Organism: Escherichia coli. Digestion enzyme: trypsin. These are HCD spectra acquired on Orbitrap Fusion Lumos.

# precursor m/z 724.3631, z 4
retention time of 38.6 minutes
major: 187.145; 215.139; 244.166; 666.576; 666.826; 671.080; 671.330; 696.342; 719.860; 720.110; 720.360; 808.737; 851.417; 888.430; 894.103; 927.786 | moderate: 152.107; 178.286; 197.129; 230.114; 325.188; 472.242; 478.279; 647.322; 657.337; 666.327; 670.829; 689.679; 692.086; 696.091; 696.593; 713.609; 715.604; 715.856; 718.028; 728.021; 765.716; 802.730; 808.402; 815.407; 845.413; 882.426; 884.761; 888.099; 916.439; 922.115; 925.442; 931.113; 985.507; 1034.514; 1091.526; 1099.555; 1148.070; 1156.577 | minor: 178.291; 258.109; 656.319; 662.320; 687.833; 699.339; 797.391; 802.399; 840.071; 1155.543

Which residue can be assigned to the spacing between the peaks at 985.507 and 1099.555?
That is a gap of 114.048, so it matches asparagine (N) (residue mass 114.043).

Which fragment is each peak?
244.166 -> y2, 478.279 -> y4, 815.407 -> y7, 985.507 -> y9, 1099.555 -> y10, 1156.577 -> y11, 647.322 -> y12++, 689.679 -> y18+++, 1091.526 -> y19++, 728.021 -> y19+++, 1148.070 -> y20++, 765.716 -> y20+++, 808.402 -> y21+++, 851.417 -> y22+++, 894.103 -> y23+++, 670.829 -> y23++++, 927.786 -> y24+++, 696.091 -> y24++++, 215.139 -> b2, 472.242 -> b4, 656.319 -> b17+++, 797.391 -> y7-H2O, 197.129 -> b2-H2O, 325.188 -> b3-H2O, 187.145 -> a2, 719.860 -> prec-H2O++++, 720.110 -> prec-NH3++++, 230.114 -> int(TQ), 258.109 -> int(QE), 671.080 -> y23++++ iso1, 671.330 -> y23++++ iso2, 696.342 -> y24++++ iso1, 696.593 -> y24++++ iso2, 720.360 -> prec-NH3++++ iso1, 808.737 -> y21+++ iso1

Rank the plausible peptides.
LTQEQLDNFRQEVHGNGLSSYPHPK (99%)